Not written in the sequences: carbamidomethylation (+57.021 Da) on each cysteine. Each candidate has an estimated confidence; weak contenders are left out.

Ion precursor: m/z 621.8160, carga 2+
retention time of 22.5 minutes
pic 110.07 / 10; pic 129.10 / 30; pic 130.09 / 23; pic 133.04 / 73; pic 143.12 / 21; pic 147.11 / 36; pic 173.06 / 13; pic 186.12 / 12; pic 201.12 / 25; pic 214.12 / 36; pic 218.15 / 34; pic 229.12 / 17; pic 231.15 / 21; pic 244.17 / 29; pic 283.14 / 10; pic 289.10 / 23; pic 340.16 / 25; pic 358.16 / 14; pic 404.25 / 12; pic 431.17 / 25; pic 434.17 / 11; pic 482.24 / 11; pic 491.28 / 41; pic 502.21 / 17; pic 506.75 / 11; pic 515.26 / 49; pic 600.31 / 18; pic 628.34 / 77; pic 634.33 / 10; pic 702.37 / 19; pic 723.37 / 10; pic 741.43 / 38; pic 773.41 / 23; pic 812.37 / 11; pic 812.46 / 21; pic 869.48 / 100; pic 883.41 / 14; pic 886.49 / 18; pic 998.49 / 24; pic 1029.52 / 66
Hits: {"[+43.0058]-GLCGAIHSSVAK": "85%"}
PTMs: carbamylation on the N-terminus | Molecular formula: C51H87N17O17S | Calculated monoisotopic mass: 1241.6187 Da | Intensity explained: 70% | Bond coverage: 9 of 11 | Source protein: ATP synthase F(1) complex subunit gamma, mitochondrial (Atp5f1c, Q91VR2) | Residues: 101-112 | Organism: Mus musculus | Order not fixed by the main ion series: G1-L2, S9-V10
Labelled peaks: 147.11 [y1 +K] | 218.15 [y2 +A] | 404.25 [y4 +SV] | 491.28 [y5 +S] | 628.34 [y6 +H] | 741.43 [y7 +I] | 812.46 [y8 +A] | 869.48 [y9 +G] | 1029.52 [y10 +C] | 515.26 [y10++] | 214.12 [b2 +[+43.0058]-GL] | 431.17 [b4 +CG] | 502.21 [b5 +A] | 129.10 [y1-H2O] | 130.09 [y1-NH3] | 201.12 [y2-NH3] | 506.75 [y10-NH3++] | 186.12 [a2] | 289.10 [internal CGA] | 110.07 [H immonium] | 133.04 [C(cam) immonium]

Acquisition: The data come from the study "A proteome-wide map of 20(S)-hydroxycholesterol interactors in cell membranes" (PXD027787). The sample was taken from Mus musculus. Sample conditions: strain: NIH3T3; material: cell lysate; extract: biotinylated 20(S)-hydroxycholesterol probe pulldown. The peptides result from digestion with trypsin. Frag. method: HCD.